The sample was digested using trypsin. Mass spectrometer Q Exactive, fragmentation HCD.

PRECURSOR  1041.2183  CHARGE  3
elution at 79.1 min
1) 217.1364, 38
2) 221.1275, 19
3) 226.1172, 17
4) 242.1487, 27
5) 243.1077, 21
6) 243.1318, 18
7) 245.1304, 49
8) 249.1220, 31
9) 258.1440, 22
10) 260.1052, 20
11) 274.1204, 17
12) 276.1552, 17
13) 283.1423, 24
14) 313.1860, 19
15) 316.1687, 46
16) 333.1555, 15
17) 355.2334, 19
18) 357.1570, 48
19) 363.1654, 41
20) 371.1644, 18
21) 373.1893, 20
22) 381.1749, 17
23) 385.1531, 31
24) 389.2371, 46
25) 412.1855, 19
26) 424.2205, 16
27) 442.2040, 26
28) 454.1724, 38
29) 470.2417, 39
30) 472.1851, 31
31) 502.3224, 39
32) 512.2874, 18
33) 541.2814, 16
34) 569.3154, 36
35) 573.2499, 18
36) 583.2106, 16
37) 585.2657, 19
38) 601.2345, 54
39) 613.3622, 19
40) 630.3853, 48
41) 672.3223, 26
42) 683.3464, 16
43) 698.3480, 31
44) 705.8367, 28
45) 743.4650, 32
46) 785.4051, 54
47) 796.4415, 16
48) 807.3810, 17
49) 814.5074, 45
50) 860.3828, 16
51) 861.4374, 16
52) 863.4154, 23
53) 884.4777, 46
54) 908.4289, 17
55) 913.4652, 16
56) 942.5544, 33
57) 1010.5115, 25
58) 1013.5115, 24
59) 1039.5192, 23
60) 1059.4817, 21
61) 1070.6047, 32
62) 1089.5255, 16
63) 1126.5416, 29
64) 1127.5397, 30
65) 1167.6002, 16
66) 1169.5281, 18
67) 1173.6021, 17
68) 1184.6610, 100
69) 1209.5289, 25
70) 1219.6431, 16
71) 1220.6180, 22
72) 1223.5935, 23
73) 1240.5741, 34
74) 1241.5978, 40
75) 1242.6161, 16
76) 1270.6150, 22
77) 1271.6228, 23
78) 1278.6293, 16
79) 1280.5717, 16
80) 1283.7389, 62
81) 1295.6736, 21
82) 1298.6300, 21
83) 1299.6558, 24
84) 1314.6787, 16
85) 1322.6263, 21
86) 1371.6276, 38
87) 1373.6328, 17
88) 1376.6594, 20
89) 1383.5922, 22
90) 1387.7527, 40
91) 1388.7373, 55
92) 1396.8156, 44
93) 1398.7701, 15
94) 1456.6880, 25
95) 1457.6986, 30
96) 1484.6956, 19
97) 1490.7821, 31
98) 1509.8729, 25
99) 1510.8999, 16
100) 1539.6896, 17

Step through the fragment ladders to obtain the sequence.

Given a precursor m/z of 1041.2183 and a charge of 3+, the neutral mass equals 3120.633 Da.

In the y series, reading runs from the C-terminus and begins at water plus a proton (19.018):
y2 276.1552: +257.1374 = possibly E + K, or R + T (order not shown)
y3 389.2371: +113.0819 = L/I
y4 502.3224: +113.0853 = L/I
y5 630.3853: +128.0629 = Q
y6 743.4650: +113.0797 = L/I
y7 814.5074: +71.0424 = A
y8 942.5544: +128.0470 = Q
y9 1070.6047: +128.0503 = Q
y10 1184.6610: +114.0563 = N
y11 1283.7389: +99.0779 = V
y12 1396.8156: +113.0767 = L/I
Subtracting the last y ion from MH+: 1724.82 = a stretch of undetermined residues

b ladder, read from the N-terminal end, beginning with a proton (1.007):
b2 245.1304: +244.1231 = possibly F + P, or L/I + M (order not shown)
b3 316.1687: +71.0383 = A
b5 512.2874: +196.1187 = possibly P + V (order not shown)
b6 672.3223: +160.0349 = C(+57.02)
b7 785.4051: +113.0828 = L/I
b8 884.4777: +99.0726 = V
b9 1013.5115: +129.0338 = E
b10 1127.5397: +114.0282 = N
b11 1241.5978: +114.0581 = N
b13 1484.6956: +243.0978 = possibly D + Q, or E + N, or G + W (order not shown)

From b 1484.6956, y 1396.8156 and the neutral mass: 241.14 = possibly L/I + Q (order not shown)

These steps get as far as (244.1231 Da)A(196.1187 Da)C[Carbamidomethyl]LVENN(243.0978 Da)(241.14 Da)LVNQQALQLL(257.1374 Da), leaving the gaps open. Mass does not tell L from I, so L stands for either.

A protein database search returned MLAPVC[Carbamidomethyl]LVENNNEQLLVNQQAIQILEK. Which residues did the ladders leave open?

244.1231: ML, 244.125 by calculation
196.1187: PV, 196.121 by calculation
243.0978: NE, 243.086 by calculation
241.14: QL, 241.143 by calculation
257.1374: EK, 257.138 by calculation
Peptide mass: 3120.631 Da (calculated).

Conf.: 99%
Peak identities:
m/z 276.16: y(2) +EK
m/z 389.24: y(3) +L
m/z 502.32: y(4) +I
m/z 630.39: y(5) +Q
m/z 743.47: y(6) +I
m/z 814.51: y(7) +A
m/z 942.55: y(8) +Q
m/z 1070.60: y(9) +Q
m/z 1184.66: y(10) +N
m/z 1283.74: y(11) +V
m/z 1396.82: y(12) +L
m/z 1509.87: y(13) +L
m/z 245.13: b(2) +ML
m/z 316.17: b(3) +A
m/z 512.29: b(5) +PV
m/z 672.32: b(6) +C[Carbamidomethyl]
m/z 785.41: b(7) +L
m/z 884.48: b(8) +V
m/z 1013.51: b(9) +E
m/z 1127.54: b(10) +N
m/z 1241.60: b(11) +N
m/z 1484.70: b(13) +NE
m/z 258.14: y(2)-H2O
m/z 613.36: y(5)-NH3
m/z 1223.59: b(11)-H2O
m/z 217.14: a(2)
m/z 1456.69: a(13)
m/z 313.19: internal QAI
m/z 355.23: internal QLL
m/z 357.16: internal PVC[Carbamidomethyl]
m/z 371.16: internal NQQ
m/z 373.19: internal VC[Carbamidomethyl]L
m/z 442.20: internal NQQA
m/z 470.24: internal PVC[Carbamidomethyl]L
m/z 698.35: internal PVC[Carbamidomethyl]LVE
m/z 1457.70: a(13) 13C